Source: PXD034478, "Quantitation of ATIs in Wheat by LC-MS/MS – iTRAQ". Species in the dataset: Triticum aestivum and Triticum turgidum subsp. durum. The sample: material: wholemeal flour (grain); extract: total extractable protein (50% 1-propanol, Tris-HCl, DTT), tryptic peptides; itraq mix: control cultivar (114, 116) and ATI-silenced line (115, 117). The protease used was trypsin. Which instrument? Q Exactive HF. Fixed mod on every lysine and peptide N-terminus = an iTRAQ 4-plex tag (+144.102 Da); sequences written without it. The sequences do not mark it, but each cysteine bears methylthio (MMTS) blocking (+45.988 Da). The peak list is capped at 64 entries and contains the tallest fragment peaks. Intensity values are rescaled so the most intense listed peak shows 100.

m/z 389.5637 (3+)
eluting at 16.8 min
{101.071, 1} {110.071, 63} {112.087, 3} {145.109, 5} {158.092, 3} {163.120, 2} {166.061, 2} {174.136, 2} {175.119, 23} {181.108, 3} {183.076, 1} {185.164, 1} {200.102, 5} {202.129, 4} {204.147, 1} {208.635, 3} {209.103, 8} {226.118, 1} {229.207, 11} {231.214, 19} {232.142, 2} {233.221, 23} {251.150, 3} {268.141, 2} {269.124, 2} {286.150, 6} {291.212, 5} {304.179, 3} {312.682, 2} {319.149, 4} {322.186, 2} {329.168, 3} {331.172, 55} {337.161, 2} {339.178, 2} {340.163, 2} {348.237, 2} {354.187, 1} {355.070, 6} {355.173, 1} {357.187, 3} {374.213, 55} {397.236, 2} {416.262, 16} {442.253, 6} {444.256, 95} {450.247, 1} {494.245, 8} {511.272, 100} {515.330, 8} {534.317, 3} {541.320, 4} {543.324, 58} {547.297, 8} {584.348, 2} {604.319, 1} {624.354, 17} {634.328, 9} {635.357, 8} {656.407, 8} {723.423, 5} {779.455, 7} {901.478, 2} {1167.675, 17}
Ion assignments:
175.119: y1+ +R
374.213: y3+ +AQ
511.272: y4+ +H
624.354: y5+ +I
312.682: y5++
723.423: y6+ +V
202.129: b1+ +G
331.172: b2+ +E
444.256: b3+ +I
543.324: b4+ +V
656.407: b5+ +I
397.236: b6++ +H
158.092: y1-NH3+
286.150: y2-NH3+
357.187: y3-NH3+
494.245: y4-NH3+
174.136: a1+
416.262: a3+
515.330: a4+
181.108: internal HA-CO
200.102: internal AQ
209.103: internal HA
251.150: internal IH
322.186: internal IHA
337.161: internal HAQ
450.247: internal IHAQ
101.071: imm(Q)
110.071: imm(H)
112.087: imm(R-NH3)
145.109: intact tag
Proposed sequence: GEIVIHAQR
Posterior probability: 0.99
Alternatives: n/a
Elemental formula: C48[13C]3H87N16[15N]O14 | Calculated monoisotopic mass: 1165.6689 Da | Intensity explained: 77% | Bonds covered: 7 of 8 | Neutral mass: 1165.669 Da | Residues the ladder does not order: A7-Q8